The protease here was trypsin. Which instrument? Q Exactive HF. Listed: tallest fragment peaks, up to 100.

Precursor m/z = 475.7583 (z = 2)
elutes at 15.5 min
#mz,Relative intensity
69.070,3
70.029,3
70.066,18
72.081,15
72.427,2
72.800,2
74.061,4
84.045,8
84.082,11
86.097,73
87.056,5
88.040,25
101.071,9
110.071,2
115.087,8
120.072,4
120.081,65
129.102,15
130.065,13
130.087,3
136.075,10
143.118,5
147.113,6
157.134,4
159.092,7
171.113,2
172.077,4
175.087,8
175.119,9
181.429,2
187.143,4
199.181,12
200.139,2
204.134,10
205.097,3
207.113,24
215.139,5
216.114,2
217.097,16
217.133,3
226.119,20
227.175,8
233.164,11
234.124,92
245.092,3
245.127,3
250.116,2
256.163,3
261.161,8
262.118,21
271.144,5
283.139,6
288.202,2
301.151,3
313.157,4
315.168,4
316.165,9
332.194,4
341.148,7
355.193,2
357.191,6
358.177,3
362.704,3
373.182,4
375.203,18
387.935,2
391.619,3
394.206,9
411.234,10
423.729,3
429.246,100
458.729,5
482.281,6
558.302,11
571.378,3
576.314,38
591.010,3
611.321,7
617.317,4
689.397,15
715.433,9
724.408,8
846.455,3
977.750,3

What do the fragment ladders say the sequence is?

Charge 2+ and m/z 475.7583 put the neutral mass of the precursor at 949.502 Da.

y series (read from the C-terminus; start 19.018, water plus a proton):
y1 147.113: +128.095 = K
y2 204.134: +57.021 = G
y3 332.194: +128.060 = Q
y4 429.246: +97.052 = P
y5 576.314: +147.068 = F
y6 689.397: +113.083 = L/I
How far from the last y ion to MH+? 261.11 = a gap (could be F + N, in either order)

The b-ion series, read from the N-terminus, with a start of 1.007 (one proton):
b2 262.118: +261.111 = a gap (could be F + N, in either order)
b3 375.203: +113.085 = L/I

Combined: <gap 261.111>LFPQGK. These steps give only the mass of each gap. L is written for L/I.

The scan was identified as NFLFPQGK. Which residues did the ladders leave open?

NF weighs 261.111, for the gap of 261.111.
The whole peptide comes to 949.502 Da, against 949.502 measured.

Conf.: 0.99
Explained peaks:
429.246,y4
234.124,a2
86.097,immonium L/I
120.081,immonium F
576.314,y5
262.118,b2
226.119,internal PQ
70.066,immonium P
375.203,b3
689.397,y6
129.102,y1-H2O
84.082,immonium K-NH3
233.164,internal FL-CO
204.134,y2
411.234,y4-H2O
101.071,immonium Q
261.161,internal FL
84.045,immonium Q-NH3
147.113,y1
283.139,internal PQG
357.191,b3-H2O
87.056,a1
332.194,y3
315.168,y3-NH3
245.092,b2-NH3
217.133,internal FP-CO
245.127,internal FP
130.087,y1-NH3
358.177,b3-NH3